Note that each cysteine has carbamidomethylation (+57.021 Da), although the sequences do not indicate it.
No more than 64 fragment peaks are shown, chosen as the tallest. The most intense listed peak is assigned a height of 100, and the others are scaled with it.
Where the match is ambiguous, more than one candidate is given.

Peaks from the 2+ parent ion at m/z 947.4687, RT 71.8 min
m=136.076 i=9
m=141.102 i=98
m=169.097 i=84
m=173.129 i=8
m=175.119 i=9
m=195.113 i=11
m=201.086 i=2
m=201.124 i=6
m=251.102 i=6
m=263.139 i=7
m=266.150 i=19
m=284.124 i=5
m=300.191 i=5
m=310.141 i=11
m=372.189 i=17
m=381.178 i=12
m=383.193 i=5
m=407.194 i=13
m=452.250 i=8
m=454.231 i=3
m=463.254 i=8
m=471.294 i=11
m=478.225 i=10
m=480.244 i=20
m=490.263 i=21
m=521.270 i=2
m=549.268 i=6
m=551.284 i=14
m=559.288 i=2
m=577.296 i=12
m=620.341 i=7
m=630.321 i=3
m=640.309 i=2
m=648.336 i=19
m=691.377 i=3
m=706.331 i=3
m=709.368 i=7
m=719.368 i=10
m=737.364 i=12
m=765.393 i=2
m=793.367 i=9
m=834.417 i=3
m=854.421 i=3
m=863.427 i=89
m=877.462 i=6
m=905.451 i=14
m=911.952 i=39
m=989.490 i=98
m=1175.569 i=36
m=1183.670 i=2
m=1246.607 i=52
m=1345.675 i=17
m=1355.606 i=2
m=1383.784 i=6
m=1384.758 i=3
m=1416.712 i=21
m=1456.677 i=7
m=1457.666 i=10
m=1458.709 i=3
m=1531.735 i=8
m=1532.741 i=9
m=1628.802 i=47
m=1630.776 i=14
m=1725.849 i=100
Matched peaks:
y1 +R	175.119
y4 +EVS	490.263
y6 +TD	706.331
y7 +S	793.367
y9 +PV	989.490
y10 +W	1175.569
y11 +A	1246.607
y12 +V	1345.675
y13 +A	1416.712
y14 +D	1531.735
y15 +P	1628.802
y16 +P	1725.849
y16++	863.427
y17++ +P	911.952
b2 +AP	169.097
b3 +P	266.150
b5 +PD	478.225
b6 +A	549.268
b7 +V	648.336
b8 +A	719.368
b9 +W	905.451
y16-H2O++	854.421
b7-H2O	630.321
a2	141.102
a6	521.270
a7	620.341
a8	691.377
a9	877.462
internal PP	195.113
internal PDA	284.124
internal PPD	310.141
internal PPDA	381.178
internal PDAV	383.193
internal PPPD	407.194
internal PDAVA	454.231
internal PPDAV	480.244
internal PPDAVA	551.284
internal PPPDAV	577.296
internal PDAVAW	640.309
y14 iso1	1532.741
Sequence: APPPDAVAWPVSTDEVSR (very high)
Error: -2.1 ppm
Protein's organism: Paracoccus denitrificans

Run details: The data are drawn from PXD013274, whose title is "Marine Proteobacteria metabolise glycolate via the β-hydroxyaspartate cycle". The sample was taken from Paracoccus denitrificans PD1222. Sample conditions: strain: PD1222; material: cells; time: mid-exponential phase; extract: SDS lysate, tryptic peptides (SP3). The protease used was trypsin. For these measurements the instrument was Q Exactive.